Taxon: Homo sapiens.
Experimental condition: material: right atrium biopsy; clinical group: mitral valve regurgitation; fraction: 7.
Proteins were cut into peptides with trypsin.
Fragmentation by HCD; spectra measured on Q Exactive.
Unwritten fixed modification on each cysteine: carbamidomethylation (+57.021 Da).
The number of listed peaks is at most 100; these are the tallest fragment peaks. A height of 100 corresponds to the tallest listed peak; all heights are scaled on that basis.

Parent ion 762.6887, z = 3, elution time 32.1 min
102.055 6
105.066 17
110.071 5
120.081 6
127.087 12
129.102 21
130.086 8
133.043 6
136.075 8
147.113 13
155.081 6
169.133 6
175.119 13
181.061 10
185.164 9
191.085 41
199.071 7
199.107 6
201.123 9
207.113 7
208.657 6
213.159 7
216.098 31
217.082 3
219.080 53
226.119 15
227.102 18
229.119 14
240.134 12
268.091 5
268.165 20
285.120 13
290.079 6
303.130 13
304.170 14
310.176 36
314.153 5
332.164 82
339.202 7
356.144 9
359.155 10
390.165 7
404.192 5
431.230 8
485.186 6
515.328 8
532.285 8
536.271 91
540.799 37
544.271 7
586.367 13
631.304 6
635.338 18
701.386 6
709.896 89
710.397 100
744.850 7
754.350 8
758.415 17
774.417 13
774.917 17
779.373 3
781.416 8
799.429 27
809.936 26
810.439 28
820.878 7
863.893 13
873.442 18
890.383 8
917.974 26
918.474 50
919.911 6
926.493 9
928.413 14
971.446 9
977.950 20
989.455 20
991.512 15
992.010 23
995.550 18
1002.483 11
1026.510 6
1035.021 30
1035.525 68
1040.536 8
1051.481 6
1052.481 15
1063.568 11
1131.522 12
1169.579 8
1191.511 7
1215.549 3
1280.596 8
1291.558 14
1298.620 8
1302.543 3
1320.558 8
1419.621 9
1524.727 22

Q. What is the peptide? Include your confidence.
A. M(ox)AIVESDPEEENYKVPEYK, probability 99%

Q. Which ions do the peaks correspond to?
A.
  536.271 y4
  332.164 b3
  219.080 b2
  191.085 a2
  310.176 y2
  1524.727 y12
  129.102 y1-H2O
  977.950 y16++
  268.165 b3-CH4SO
  635.338 y5
  304.170 a3
  928.413 y15++
  147.113 y1
  863.893 y14++
  356.144 int. PEE
  926.493 y7
  1169.579 y9
  1298.620 y10
  1040.536 y8
  136.075 immonium Y
  754.350 y12-NH3++
  130.086 y1-NH3
  431.230 b4
  390.165 int. PEY
  155.081 b2-CH4SO
  102.055 immonium E
  485.186 int. PEEE
  314.153 b3-H2O

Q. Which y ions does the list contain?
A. y1, y2, y4, y5, y7, y8, y9, y10, y12, y14, y15 and y16.